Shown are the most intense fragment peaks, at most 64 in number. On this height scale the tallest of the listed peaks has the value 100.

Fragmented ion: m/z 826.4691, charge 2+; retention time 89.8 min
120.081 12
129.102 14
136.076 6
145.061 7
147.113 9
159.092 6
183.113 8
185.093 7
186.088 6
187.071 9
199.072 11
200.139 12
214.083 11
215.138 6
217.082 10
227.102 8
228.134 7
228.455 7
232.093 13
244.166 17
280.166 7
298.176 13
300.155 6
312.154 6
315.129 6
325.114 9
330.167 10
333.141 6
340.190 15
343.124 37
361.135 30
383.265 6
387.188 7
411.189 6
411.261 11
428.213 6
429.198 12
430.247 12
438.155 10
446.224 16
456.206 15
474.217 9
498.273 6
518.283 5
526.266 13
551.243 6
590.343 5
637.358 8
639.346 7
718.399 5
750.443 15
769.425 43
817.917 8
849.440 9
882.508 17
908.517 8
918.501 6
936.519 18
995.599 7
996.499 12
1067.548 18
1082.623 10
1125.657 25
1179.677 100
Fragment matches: y1 = 147.11, y10 = 1125.66, b2 = 228.13, y1-18 = 129.10, b8-17 = 849.44, a2 = 200.14
First choice: QVEGLPELLDLNLAK
Probability: 60%
Close rivals: anything else (40%)
Observed mass: 1650.924 Da

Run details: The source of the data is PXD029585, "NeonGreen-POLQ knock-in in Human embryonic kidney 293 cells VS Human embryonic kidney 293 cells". Taxon: Homo sapiens. The sample: strain: HEK-293T; material: nuclear extract; extract: mNeonGreen-Trap immunoprecipitation. The protein sample was treated with trypsin for digestion. The measurements used Orbitrap Exploris 480 as the mass spectrometer and HCD for fragmentation.